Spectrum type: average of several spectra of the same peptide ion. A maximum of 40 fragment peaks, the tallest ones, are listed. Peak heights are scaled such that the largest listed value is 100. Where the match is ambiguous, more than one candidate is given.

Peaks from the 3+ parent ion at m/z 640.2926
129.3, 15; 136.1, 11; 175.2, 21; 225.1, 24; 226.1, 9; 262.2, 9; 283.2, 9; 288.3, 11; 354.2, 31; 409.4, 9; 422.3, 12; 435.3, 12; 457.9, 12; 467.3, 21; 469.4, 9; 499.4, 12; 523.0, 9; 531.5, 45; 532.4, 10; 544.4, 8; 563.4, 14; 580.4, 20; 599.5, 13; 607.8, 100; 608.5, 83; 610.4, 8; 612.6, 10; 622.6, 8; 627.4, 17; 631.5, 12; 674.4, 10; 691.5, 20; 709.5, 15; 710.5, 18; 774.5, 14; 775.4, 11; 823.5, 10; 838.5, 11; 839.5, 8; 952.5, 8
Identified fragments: y1 +R (175.2); y2 +L (288.3); y3 +M(ox) (435.3); y4 +Q (563.4); y5 +Q (691.5); y6 +M(ox) (838.5); b2 +SH (225.1); b3 +E (354.2); b4 +I (467.3); b5 +L (580.4); b6 +E (709.5); b7 +N (823.5); b8 +E (952.5); y5-NH3 (674.4); y12-H2O 2+ (774.5); y6 M+1 (839.5)
Candidate sequences:
1) SHEILENEEM(ox)QQM(ox)LR (high)
Intensity explained: 35%

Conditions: This one is from Zea mays. Tandem mass spectra were obtained by HCD. Fragments were measured at unit resolution, so match them within 0.5 m/z.